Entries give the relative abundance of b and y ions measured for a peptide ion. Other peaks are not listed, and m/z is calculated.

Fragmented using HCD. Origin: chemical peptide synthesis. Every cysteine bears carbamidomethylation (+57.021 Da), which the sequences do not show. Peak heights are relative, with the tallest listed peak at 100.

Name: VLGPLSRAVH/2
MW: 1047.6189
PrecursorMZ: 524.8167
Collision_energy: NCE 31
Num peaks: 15
156.077 44 y1
213.160 22 b2
255.145 3 y2
270.181 6 b3
390.230 35 y7++
418.741 95 y8++
475.283 35 y9++
482.283 2 y4
569.315 12 y5
682.399 11 y6
779.452 20 y7
794.488 7 b8
836.474 100 y8
893.557 19 b9
949.558 8 y9

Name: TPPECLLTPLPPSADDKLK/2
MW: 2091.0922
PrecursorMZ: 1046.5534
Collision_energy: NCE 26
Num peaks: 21
199.108 9 b2
260.197 7 y2
388.292 7 y3
425.203 5 b4
503.319 5 y4
618.346 5 y5
698.318 18 b6
811.402 33 b7
834.455 5 y15++
912.450 43 b8
947.503 33 y17++
970.520 74 y9
973.501 12 b18++
996.030 42 y18++
1122.586 35 b10
1180.657 100 y11
1281.705 46 y12
1394.789 20 y13
1507.873 8 y14
1667.904 6 y15
1893.999 10 y17

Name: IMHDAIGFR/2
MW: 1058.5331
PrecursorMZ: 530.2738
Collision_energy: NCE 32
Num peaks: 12
175.119 22 y1
245.132 7 b2
379.209 10 y3
382.191 10 b3
408.212 100 y7++
473.732 23 y8++
492.293 8 y4
497.218 4 b4
563.330 36 y5
568.255 2 b5
678.357 54 y6
946.456 7 y8

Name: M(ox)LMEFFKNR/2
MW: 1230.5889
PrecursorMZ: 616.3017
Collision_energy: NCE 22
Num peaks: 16
175.119 20 y1
261.127 84 b2
289.162 28 y2
392.167 65 b3
417.257 22 y3
486.242 38 y7++
521.210 27 b4
542.784 11 y8++
564.325 35 y4
668.278 14 b5
711.394 58 y5
815.347 8 b6
840.436 85 y6
971.477 100 y7
1057.484 8 b8
1084.561 8 y8

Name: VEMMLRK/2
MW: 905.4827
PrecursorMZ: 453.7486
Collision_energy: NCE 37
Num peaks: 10
147.113 27 y1
229.118 45 b2
274.173 3 y4++
303.214 10 y2
339.693 4 y5++
360.159 4 b3
416.298 22 y3
547.338 48 y4
678.379 100 y5
807.422 60 y6

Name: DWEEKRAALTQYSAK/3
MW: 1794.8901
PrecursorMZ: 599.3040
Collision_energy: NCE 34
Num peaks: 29
147.113 68 y1
218.150 41 y2
298.656 1 y5++
302.114 62 b2
305.182 43 y3
349.179 1 y6++
422.701 3 b6++
431.156 9 b3
458.220 1 b7++
468.245 22 y4
493.738 3 b8++
550.280 4 b9++
554.809 11 y10++
560.199 2 b4
596.304 10 y5
600.804 4 b10++
618.857 35 y11++
664.833 7 b11++
683.378 41 y12++
697.352 18 y6
746.365 2 b12++
747.899 100 y13++
789.881 2 b13++
810.436 7 y7
840.939 3 y14++
881.473 5 y8
952.510 4 y9
986.469 2 b8
1099.553 2 b9

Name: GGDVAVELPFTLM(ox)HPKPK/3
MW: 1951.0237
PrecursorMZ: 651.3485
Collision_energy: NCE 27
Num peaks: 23
115.050 2 b2
147.113 1 y1
230.077 44 b3
244.166 11 y2
329.146 23 b4
400.183 26 b5
469.313 8 y4
484.273 1 y8++
499.251 10 b6
606.334 61 y10++
628.294 3 b7
662.876 31 y11++
727.397 50 y12++
741.378 1 b8
753.408 3 y6
776.931 70 y13++
812.450 100 y14++
861.984 10 y15++
866.492 3 y7
919.498 3 y16++
967.539 3 y8
1114.608 2 y9
1211.661 25 y10

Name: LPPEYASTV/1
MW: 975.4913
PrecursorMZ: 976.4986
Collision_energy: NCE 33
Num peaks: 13
211.144 31 b2
219.134 2 y2
306.166 2 y3
308.197 5 b3
437.239 14 b4
540.266 3 y5
600.303 16 b5
669.309 1 y6
671.340 19 b6
758.372 4 b7
766.362 12 y7
859.420 2 b8
863.415 100 y8

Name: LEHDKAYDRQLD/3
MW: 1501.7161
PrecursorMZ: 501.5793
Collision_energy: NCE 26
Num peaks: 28
134.045 10 y1
243.134 17 b2
247.129 2 y2
248.114 1 b4++
312.161 2 b5++
347.680 5 b6++
375.187 1 y3
380.193 4 b3
405.193 2 y6++
429.211 4 b7++
440.712 1 y7++
486.725 2 b8++
495.220 4 b4
504.759 4 y8++
531.289 7 y4
562.273 12 y9++
564.775 7 b9++
623.315 4 b5
628.805 14 b10++
630.802 100 y10++
646.315 14 y5
685.347 10 b11++
694.352 3 b6
695.323 33 y11++
809.379 11 y6
880.416 5 y7
1008.511 4 y8
1123.538 2 y9

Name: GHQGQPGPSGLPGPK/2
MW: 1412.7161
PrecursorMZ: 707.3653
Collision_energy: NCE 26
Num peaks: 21
147.113 1 y1
195.088 34 b2
244.166 3 y2
301.187 2 y3
323.146 23 b3
380.168 8 b4
398.240 28 y4
453.756 3 y10++
508.226 67 b5
568.345 2 y6
605.279 3 b6
610.325 6 y13++
662.300 3 b7
678.855 5 y14++
752.430 5 y8
809.452 4 y9
906.504 100 y10
1016.491 16 b11
1034.563 3 y11
1091.584 23 y12
1219.643 17 y13

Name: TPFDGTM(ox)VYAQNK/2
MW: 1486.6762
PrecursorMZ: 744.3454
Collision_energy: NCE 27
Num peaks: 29
147.113 7 y1
199.108 28 b2
261.156 30 y2
346.176 18 b3
389.214 13 y3
435.213 1 y7++
460.251 34 y4
461.203 28 b4
485.737 1 y8++
514.247 1 y9++
518.225 6 b5
571.761 1 y10++
619.272 5 b6
623.315 36 y5
645.295 18 y11++
693.822 100 y12++
722.383 16 y6
766.308 5 b7
865.376 15 b8
869.419 14 y7
970.466 9 y8
1027.488 33 y9
1028.439 13 b9
1099.476 6 b10
1142.515 39 y10
1227.535 5 b11
1289.583 32 y11
1341.578 2 b12
1386.636 1 y12

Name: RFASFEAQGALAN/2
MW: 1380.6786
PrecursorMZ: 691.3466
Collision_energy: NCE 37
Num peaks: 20
133.061 83 y1
204.098 52 y2
304.177 4 b2
317.182 6 y3
369.682 17 b6++
375.214 9 b3
388.219 1 y4
405.201 36 b7++
462.246 12 b4
469.230 13 b8++
497.741 82 b9++
533.259 3 b10++
609.314 30 b5
738.357 83 b6
809.394 43 b7
937.453 19 b8
994.474 51 b9
1065.511 100 b10
1178.595 14 b11
1249.632 5 b12

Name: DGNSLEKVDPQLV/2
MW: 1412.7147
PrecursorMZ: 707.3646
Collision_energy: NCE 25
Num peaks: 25
118.086 3 y1
173.056 2 b2
231.170 54 y2
287.099 12 b3
359.229 3 y3
374.131 16 b4
456.282 43 y4
479.727 4 b9++
487.215 8 b5
528.254 11 b10++
571.309 8 y5
592.283 100 b11++
616.257 8 b6
648.825 83 b12++
649.851 2 y12++
744.352 4 b7
798.472 10 y7
843.421 23 b8
927.515 23 y8
958.448 79 b9
1040.599 11 y9
1055.500 7 b10
1127.631 7 y10
1183.559 57 b11
1296.643 2 b12

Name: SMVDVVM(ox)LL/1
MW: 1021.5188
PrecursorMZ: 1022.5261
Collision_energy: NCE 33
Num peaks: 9
219.080 62 b2
245.186 6 y2
318.148 20 b3
392.221 22 y3
433.175 100 b4
491.290 8 y4
532.244 64 b5
631.312 23 b6
778.347 11 b7